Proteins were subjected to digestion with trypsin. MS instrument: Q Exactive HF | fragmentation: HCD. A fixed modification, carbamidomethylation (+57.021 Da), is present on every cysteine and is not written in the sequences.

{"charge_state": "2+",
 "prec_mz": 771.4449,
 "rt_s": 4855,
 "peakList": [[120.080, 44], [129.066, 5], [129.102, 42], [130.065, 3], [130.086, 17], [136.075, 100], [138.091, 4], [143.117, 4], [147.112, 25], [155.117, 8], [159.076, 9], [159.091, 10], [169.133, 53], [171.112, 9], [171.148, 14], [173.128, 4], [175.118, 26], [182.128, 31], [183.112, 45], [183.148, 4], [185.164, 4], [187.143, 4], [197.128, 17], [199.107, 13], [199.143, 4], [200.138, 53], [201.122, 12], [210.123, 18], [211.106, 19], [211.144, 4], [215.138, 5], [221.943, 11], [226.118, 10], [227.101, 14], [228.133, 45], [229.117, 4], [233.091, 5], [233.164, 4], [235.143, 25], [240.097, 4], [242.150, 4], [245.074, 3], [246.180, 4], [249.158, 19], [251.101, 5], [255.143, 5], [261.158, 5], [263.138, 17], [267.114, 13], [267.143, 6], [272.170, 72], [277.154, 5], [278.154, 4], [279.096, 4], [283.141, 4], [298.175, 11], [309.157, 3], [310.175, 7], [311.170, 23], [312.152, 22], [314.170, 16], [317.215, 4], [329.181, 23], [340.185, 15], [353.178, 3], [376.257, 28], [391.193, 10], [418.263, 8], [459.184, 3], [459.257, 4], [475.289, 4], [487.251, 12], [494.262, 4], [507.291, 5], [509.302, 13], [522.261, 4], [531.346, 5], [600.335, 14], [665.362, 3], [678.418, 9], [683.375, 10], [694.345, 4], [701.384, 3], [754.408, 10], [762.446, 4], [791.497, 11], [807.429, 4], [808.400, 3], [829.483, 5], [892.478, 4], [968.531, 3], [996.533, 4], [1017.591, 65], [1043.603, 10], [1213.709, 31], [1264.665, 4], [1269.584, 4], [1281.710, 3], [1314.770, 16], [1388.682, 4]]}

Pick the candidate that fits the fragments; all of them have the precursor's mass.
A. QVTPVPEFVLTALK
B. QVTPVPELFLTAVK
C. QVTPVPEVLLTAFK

Candidate B, QVTPVPELFLTAVK. Count the b and y ions that match: 8 for A, 13 for B and 8 for C.

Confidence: 0.99
Annotation: F immonium at 120.080, y1-18 at 129.102, y1-17 at 130.086, y1 at 147.112, a2 at 200.138, b2-18 at 210.123, b2-17 at 211.106, b2 at 228.133, y2 at 246.180, internal-VTP at 298.175, b3-18 at 311.170, b3-17 at 312.152, y3 at 317.215, b3 at 329.181, internal-PEL at 340.185, y4 at 418.263, internal-LFLT at 475.289, internal-PELF at 487.251, b5-18 at 507.291, y9^2 at 509.302, y5 at 531.346, internal-PELFL at 600.335, y6 at 678.418, internal-PVPELF at 683.375, internal-PELFLT at 701.384, precursor-18^2 at 762.446, y7 at 791.497, y9 at 1017.591, y11 at 1213.709, y12 at 1314.770